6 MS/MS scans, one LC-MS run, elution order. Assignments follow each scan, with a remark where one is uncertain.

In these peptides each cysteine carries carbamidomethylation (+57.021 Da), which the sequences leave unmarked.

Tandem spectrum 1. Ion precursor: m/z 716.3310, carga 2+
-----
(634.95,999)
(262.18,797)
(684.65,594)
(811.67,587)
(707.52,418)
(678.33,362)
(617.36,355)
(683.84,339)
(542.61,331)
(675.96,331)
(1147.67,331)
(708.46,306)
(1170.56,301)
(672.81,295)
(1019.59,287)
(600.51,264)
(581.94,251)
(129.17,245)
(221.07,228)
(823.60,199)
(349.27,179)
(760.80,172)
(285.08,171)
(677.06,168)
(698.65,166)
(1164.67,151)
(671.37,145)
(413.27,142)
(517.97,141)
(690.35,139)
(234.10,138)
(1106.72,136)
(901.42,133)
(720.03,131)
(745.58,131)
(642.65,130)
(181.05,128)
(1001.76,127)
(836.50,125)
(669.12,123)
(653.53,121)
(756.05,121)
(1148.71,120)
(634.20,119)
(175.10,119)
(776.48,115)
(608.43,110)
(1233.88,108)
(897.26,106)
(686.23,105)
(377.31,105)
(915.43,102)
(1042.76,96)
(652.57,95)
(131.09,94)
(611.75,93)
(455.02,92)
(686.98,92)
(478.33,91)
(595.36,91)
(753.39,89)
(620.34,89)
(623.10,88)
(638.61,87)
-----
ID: M[Oxidation]HKEEAEALN[Deamidated]SR
Probability correct: 0.99
Mods: oxidation on M1 and deamidation on N10
Formula: C57H94N18O23S
Cleavages seen: 7 of 11
Neutral mass: 1430.647 Da
Ions assigned:
-----
(634.95,999) = none
(262.18,797) = y2
(684.65,594) = none
(811.67,587) = none
(707.52,418) = p-H2O(2+)
(678.33,362) = none
(617.36,355) = none
(683.84,339) = none
(542.61,331) = none
(675.96,331) = none
(1147.67,331) = y10
(708.46,306) = none
(1170.56,301) = b10
(672.81,295) = none
(1019.59,287) = y9
(600.51,264) = none
(581.94,251) = none
(129.17,245) = none
(221.07,228) = none
(823.60,199) = none
(349.27,179) = none
(760.80,172) = none
(285.08,171) = b2
(677.06,168) = none
(698.65,166) = none
(1164.67,151) = none
(671.37,145) = b5
(413.27,142) = b3
(517.97,141) = none
(690.35,139) = y6
(234.10,138) = none
(1106.72,136) = none
(901.42,133) = none
(720.03,131) = none
(745.58,131) = none
(642.65,130) = none
(181.05,128) = none
(1001.76,127) = none
(836.50,125) = none
(669.12,123) = none
(653.53,121) = none
(756.05,121) = none
(1148.71,120) = y10 iso1
(634.20,119) = none
(175.10,119) = y1
(776.48,115) = none
(608.43,110) = none
(1233.88,108) = none
(897.26,106) = none
(686.23,105) = none
(377.31,105) = y3
(915.43,102) = none
(1042.76,96) = none
(652.57,95) = none
(131.09,94) = none
(611.75,93) = none
(455.02,92) = none
(686.98,92) = none
(478.33,91) = none
(595.36,91) = none
(753.39,89) = none
(620.34,89) = none
(623.10,88) = none
(638.61,87) = none
-----

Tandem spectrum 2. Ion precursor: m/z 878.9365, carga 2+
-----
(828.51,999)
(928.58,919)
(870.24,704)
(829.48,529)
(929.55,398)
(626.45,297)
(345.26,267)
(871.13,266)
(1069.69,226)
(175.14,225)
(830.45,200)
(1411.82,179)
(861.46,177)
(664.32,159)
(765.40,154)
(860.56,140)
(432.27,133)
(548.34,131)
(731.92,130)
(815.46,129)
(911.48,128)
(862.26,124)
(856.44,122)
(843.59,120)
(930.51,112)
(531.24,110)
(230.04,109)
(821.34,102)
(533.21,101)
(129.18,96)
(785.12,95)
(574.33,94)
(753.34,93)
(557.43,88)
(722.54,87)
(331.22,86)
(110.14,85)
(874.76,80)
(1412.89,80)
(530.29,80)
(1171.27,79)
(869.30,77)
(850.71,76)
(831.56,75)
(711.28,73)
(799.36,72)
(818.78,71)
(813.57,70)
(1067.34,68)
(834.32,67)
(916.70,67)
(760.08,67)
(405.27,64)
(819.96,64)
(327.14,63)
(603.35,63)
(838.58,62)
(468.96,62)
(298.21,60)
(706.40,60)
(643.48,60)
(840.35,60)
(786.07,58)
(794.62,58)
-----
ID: RLSAEQGADPAEADVAR as its M+1 isotope
Probability correct: 0.99
Mods: none
Formula: C71H118N24O28
Cleavages seen: 6 of 16
Neutral mass: 1755.858 Da (M+1 peak)
Ions assigned:
-----
(828.51,999) = y8
(928.58,919) = b9
(870.24,704) = none
(829.48,529) = y8 iso1
(929.55,398) = b9 iso1
(626.45,297) = none
(345.26,267) = y3
(871.13,266) = none
(1069.69,226) = none
(175.14,225) = y1
(830.45,200) = none
(1411.82,179) = b14
(861.46,177) = none
(664.32,159) = none
(765.40,154) = none
(860.56,140) = none
(432.27,133) = none
(548.34,131) = none
(731.92,130) = none
(815.46,129) = none
(911.48,128) = b9-NH3
(862.26,124) = none
(856.44,122) = none
(843.59,120) = none
(930.51,112) = none
(531.24,110) = y5
(230.04,109) = none
(821.34,102) = none
(533.21,101) = none
(129.18,96) = a1
(785.12,95) = none
(574.33,94) = none
(753.34,93) = none
(557.43,88) = b5
(722.54,87) = none
(331.22,86) = none
(110.14,85) = none
(874.76,80) = none
(1412.89,80) = b14 iso1
(530.29,80) = none
(1171.27,79) = none
(869.30,77) = none
(850.71,76) = none
(831.56,75) = none
(711.28,73) = none
(799.36,72) = none
(818.78,71) = none
(813.57,70) = b8
(1067.34,68) = none
(834.32,67) = none
(916.70,67) = none
(760.08,67) = none
(405.27,64) = none
(819.96,64) = none
(327.14,63) = y3-H2O
(603.35,63) = none
(838.58,62) = none
(468.96,62) = none
(298.21,60) = none
(706.40,60) = b14(2+)
(643.48,60) = y6-NH3
(840.35,60) = none
(786.07,58) = none
(794.62,58) = none
-----

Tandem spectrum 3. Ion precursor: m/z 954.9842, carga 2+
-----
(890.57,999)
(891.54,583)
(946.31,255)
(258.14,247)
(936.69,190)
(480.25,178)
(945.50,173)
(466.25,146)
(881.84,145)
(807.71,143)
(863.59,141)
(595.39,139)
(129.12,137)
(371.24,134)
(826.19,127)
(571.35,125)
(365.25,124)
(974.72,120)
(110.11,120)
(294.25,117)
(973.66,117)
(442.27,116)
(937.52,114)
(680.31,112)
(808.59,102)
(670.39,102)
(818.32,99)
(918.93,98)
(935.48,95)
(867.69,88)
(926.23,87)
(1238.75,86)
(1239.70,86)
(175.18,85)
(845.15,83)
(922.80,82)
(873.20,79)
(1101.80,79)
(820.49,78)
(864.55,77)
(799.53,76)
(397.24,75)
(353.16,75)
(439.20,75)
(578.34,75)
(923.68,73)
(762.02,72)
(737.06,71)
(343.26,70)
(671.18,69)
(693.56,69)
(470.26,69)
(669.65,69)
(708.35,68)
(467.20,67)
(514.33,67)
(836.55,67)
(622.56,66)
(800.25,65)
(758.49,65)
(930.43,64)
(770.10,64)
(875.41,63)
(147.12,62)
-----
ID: AADLAEVHQHKIDDAFK as its M+1 isotope
Probability correct: 0.99
Mods: none
Formula: C84H130N24O27
Cleavages seen: 14 of 16
Neutral mass: 1907.954 Da (M+1 peak)
Ions assigned:
-----
(890.57,999) = none
(891.54,583) = none
(946.31,255) = none
(258.14,247) = b3
(936.69,190) = none
(480.25,178) = y4
(945.50,173) = p-H2O(2+)
(466.25,146) = none
(881.84,145) = none
(807.71,143) = none
(863.59,141) = none
(595.39,139) = y5
(129.12,137) = y1-H2O
(371.24,134) = b4
(826.19,127) = y14(2+)
(571.35,125) = b6
(365.25,124) = y3
(974.72,120) = none
(110.11,120) = Imm-H
(294.25,117) = y2
(973.66,117) = y8
(442.27,116) = b5
(937.52,114) = none
(680.31,112) = none
(808.59,102) = none
(670.39,102) = b7
(818.32,99) = none
(918.93,98) = y16(2+)
(935.48,95) = b9
(867.69,88) = none
(926.23,87) = none
(1238.75,86) = y10
(1239.70,86) = none
(175.18,85) = none
(845.15,83) = none
(922.80,82) = none
(873.20,79) = none
(1101.80,79) = none
(820.49,78) = none
(864.55,77) = none
(799.53,76) = none
(397.24,75) = none
(353.16,75) = b4-H2O
(439.20,75) = none
(578.34,75) = y5-NH3
(923.68,73) = none
(762.02,72) = none
(737.06,71) = none
(343.26,70) = a4
(671.18,69) = none
(693.56,69) = none
(470.26,69) = none
(669.65,69) = y11(2+)
(708.35,68) = y6
(467.20,67) = none
(514.33,67) = none
(836.55,67) = y7
(622.56,66) = none
(800.25,65) = none
(758.49,65) = none
(930.43,64) = none
(770.10,64) = none
(875.41,63) = none
(147.12,62) = y1
-----

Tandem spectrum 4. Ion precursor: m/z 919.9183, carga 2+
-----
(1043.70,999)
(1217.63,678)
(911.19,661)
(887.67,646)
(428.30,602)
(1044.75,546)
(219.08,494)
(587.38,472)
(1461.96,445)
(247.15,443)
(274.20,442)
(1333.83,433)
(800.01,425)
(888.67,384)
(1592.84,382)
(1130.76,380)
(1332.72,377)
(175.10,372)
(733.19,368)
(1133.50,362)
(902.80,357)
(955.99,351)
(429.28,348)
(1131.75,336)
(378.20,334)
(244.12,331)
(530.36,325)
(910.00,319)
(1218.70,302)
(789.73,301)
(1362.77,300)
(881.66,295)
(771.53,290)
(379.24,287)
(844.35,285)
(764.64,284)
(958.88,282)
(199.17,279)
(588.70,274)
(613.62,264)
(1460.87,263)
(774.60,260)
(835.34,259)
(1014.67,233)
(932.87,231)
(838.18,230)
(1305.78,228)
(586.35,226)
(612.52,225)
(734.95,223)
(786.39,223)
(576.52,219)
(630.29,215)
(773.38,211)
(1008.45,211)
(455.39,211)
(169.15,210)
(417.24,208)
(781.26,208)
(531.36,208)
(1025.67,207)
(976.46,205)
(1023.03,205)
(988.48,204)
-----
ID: M[Oxidation]VMQDSSPSEEALLER as its M+1 isotope
Probability correct: 0.90
Alternatives: MVM[Oxidation]QDSSPSEEALLER as its M+1 isotope (prob. 0.10)
The doubt is over which residue is modified.
Mods: oxidation on M1
Formula: C74H124N20O30S2
Cleavages seen: 9 of 15
Neutral mass: 1837.822 Da (M+1 peak)
Ions assigned (first sequence):
-----
(1043.70,999) = y9
(1217.63,678) = y11
(911.19,661) = none
(887.67,646) = none
(428.30,602) = none
(1044.75,546) = y9 iso1
(219.08,494) = a2
(587.38,472) = none
(1461.96,445) = none
(247.15,443) = b2
(274.20,442) = none
(1333.83,433) = none
(800.01,425) = none
(888.67,384) = none
(1592.84,382) = none
(1130.76,380) = y10
(1332.72,377) = y12
(175.10,372) = y1
(733.19,368) = none
(1133.50,362) = none
(902.80,357) = none
(955.99,351) = none
(429.28,348) = none
(1131.75,336) = y10 iso1
(378.20,334) = b3
(244.12,331) = none
(530.36,325) = y4
(910.00,319) = none
(1218.70,302) = y11 iso1
(789.73,301) = none
(1362.77,300) = none
(881.66,295) = none
(771.53,290) = none
(379.24,287) = none
(844.35,285) = none
(764.64,284) = none
(958.88,282) = none
(199.17,279) = none
(588.70,274) = none
(613.62,264) = none
(1460.87,263) = y13
(774.60,260) = none
(835.34,259) = none
(1014.67,233) = none
(932.87,231) = none
(838.18,230) = none
(1305.78,228) = none
(586.35,226) = none
(612.52,225) = none
(734.95,223) = none
(786.39,223) = none
(576.52,219) = none
(630.29,215) = none
(773.38,211) = none
(1008.45,211) = none
(455.39,211) = none
(169.15,210) = none
(417.24,208) = y3
(781.26,208) = none
(531.36,208) = none
(1025.67,207) = y9-H2O
(976.46,205) = none
(1023.03,205) = none
(988.48,204) = none
-----

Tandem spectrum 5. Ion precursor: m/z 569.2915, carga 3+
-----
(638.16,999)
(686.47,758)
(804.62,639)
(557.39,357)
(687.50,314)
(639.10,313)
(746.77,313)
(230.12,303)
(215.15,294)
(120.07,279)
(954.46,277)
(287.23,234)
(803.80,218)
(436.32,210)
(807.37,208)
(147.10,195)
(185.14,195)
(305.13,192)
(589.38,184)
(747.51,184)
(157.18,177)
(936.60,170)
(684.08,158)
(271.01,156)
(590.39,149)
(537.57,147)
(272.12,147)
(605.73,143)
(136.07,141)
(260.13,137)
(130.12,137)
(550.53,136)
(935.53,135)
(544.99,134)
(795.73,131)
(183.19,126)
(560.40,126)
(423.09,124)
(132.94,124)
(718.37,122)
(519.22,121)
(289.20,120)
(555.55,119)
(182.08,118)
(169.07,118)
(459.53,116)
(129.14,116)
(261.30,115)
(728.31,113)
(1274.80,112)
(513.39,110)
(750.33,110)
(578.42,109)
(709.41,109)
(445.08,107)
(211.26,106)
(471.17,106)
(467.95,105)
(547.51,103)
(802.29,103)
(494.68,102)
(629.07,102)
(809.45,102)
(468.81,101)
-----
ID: VN[Deamidated]GCPLEHLQPEALK
Probability correct: 0.90
Alternatives: VNGCPLEHLQ[Deamidated]PEALK (prob. 0.05)
The doubt is over which residue is modified.
Mods: deamidation on N2
Formula: C74H120N20O24S
Cleavages seen: 9 of 14
Neutral mass: 1704.853 Da
Ions assigned (first sequence):
-----
(638.16,999) = y11(2+)
(686.47,758) = none
(804.62,639) = none
(557.39,357) = y5
(687.50,314) = none
(639.10,313) = none
(746.77,313) = y13(2+)
(230.12,303) = none
(215.15,294) = b2
(120.07,279) = none
(954.46,277) = none
(287.23,234) = none
(803.80,218) = y14(2+)
(436.32,210) = none
(807.37,208) = none
(147.10,195) = y1
(185.14,195) = none
(305.13,192) = none
(589.38,184) = y10(2+)
(747.51,184) = none
(157.18,177) = none
(936.60,170) = none
(684.08,158) = none
(271.01,156) = none
(590.39,149) = none
(537.57,147) = none
(272.12,147) = none
(605.73,143) = none
(136.07,141) = none
(260.13,137) = y2
(130.12,137) = y1-NH3
(550.53,136) = none
(935.53,135) = y8
(544.99,134) = none
(795.73,131) = none
(183.19,126) = none
(560.40,126) = none
(423.09,124) = none
(132.94,124) = none
(718.37,122) = y12(2+)
(519.22,121) = none
(289.20,120) = none
(555.55,119) = none
(182.08,118) = none
(169.07,118) = none
(459.53,116) = none
(129.14,116) = y1-H2O
(261.30,115) = none
(728.31,113) = none
(1274.80,112) = y11
(513.39,110) = none
(750.33,110) = none
(578.42,109) = none
(709.41,109) = none
(445.08,107) = none
(211.26,106) = none
(471.17,106) = none
(467.95,105) = none
(547.51,103) = none
(802.29,103) = none
(494.68,102) = none
(629.07,102) = none
(809.45,102) = none
(468.81,101) = none
-----

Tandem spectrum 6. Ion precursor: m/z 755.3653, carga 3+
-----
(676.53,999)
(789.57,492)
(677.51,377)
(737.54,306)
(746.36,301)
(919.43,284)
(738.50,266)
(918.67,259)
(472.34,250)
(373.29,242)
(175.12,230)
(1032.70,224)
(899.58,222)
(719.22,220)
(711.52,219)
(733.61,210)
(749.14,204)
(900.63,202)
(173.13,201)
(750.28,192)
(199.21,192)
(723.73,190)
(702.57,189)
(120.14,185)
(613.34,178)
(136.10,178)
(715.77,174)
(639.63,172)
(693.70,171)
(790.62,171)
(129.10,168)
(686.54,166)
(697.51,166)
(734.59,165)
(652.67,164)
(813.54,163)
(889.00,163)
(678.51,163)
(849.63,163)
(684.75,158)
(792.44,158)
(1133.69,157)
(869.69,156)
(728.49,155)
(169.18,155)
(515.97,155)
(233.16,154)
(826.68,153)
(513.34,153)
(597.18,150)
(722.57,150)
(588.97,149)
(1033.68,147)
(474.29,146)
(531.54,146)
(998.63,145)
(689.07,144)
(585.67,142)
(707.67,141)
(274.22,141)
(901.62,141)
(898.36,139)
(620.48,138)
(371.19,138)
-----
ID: GN[Deamidated]PANSASSGGTETNEIGFVVVR
Probability correct: 0.70
Alternatives: GNPAN[Deamidated]SASSGGTETNEIGFVVVR (prob. 0.20)
The doubt is over which residue is modified.
Neutral mass: 2263.074 Da
Ions assigned (first sequence):
-----
(676.53,999) = y6
(789.57,492) = y7
(677.51,377) = y6 iso1
(737.54,306) = none
(746.36,301) = none
(919.43,284) = none
(738.50,266) = none
(918.67,259) = y8
(472.34,250) = y4
(373.29,242) = y3
(175.12,230) = y1
(1032.70,224) = y9
(899.58,222) = none
(719.22,220) = none
(711.52,219) = none
(733.61,210) = none
(749.14,204) = none
(900.63,202) = none
(173.13,201) = b2
(750.28,192) = none
(199.21,192) = none
(723.73,190) = none
(702.57,189) = none
(120.14,185) = Imm-F
(613.34,178) = b7
(136.10,178) = none
(715.77,174) = none
(639.63,172) = none
(693.70,171) = none
(790.62,171) = y7 iso1
(129.10,168) = none
(686.54,166) = none
(697.51,166) = none
(734.59,165) = none
(652.67,164) = none
(813.54,163) = none
(889.00,163) = none
(678.51,163) = none
(849.63,163) = none
(684.75,158) = none
(792.44,158) = none
(1133.69,157) = y10
(869.69,156) = none
(728.49,155) = none
(169.18,155) = none
(515.97,155) = none
(233.16,154) = none
(826.68,153) = y16(2+)
(513.34,153) = none
(597.18,150) = none
(722.57,150) = none
(588.97,149) = none
(1033.68,147) = y9 iso1
(474.29,146) = none
(531.54,146) = none
(998.63,145) = none
(689.07,144) = none
(585.67,142) = none
(707.67,141) = none
(274.22,141) = y2
(901.62,141) = none
(898.36,139) = none
(620.48,138) = none
(371.19,138) = none
-----

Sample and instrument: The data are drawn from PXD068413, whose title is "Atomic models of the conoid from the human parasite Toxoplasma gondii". Derived from Toxoplasma gondii. Digestion was done with trypsin. These spectra were measured on Orbitrap Eclipse. Fragments were measured at unit resolution, so match them within 0.5 m/z.